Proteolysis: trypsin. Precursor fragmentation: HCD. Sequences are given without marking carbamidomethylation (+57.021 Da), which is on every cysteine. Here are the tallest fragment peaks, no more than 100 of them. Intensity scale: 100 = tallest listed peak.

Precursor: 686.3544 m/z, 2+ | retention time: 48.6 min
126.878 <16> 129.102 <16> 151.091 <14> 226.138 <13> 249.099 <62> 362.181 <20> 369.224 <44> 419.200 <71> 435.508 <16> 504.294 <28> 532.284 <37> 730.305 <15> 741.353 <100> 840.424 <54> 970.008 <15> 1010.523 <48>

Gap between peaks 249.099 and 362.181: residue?
The match is leucine or isoleucine (L/I): gap 113.082, residue mass 113.084.

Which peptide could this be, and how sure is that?
[Gln->pyro-Glu]-QHLGLVGGEEPPR
Estimated confidence: very strong, 99%

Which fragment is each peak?
y7 at 741.35; b4 at 419.20; b2 at 249.10; y8 at 840.42; y10 at 1010.52; y3 at 369.22; b5 at 532.28; a5 at 504.29; b3 at 362.18

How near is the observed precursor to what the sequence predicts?
The m/z should be 686.3544 in theory, so the error is 0.0 ppm.

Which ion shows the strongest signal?
The m/z 741.353 peak is y7, meaning the last 7 residues (GGEEPPR), charge 1+.